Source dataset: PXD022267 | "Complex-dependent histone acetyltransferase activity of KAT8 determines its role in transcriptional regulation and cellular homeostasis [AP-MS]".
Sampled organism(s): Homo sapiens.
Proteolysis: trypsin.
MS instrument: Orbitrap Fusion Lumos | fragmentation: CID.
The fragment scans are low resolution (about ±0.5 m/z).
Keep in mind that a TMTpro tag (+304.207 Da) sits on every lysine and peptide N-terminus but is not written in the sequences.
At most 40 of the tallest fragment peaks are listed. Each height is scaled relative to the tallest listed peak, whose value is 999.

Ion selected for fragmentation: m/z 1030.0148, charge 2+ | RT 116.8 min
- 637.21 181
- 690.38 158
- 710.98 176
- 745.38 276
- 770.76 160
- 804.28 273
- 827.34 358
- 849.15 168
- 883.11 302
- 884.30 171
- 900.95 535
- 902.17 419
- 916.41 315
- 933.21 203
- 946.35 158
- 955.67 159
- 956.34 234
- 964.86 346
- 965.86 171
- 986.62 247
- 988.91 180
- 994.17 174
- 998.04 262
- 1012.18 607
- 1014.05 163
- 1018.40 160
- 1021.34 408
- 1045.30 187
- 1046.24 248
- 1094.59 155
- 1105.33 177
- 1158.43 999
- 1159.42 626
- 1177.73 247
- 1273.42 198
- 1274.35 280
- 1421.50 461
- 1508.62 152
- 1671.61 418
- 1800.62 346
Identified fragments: 900.95 -> y7; 1014.05 -> y8; 804.28 -> b5; 1045.30 -> b7; 1158.43 -> b8; 1273.42 -> b9; 1159.42 -> b8 13C
Proposed peptide: GVDLDQLLDM(ox)SYEQL - 45%
Precursor neutral mass: 2058.015 Da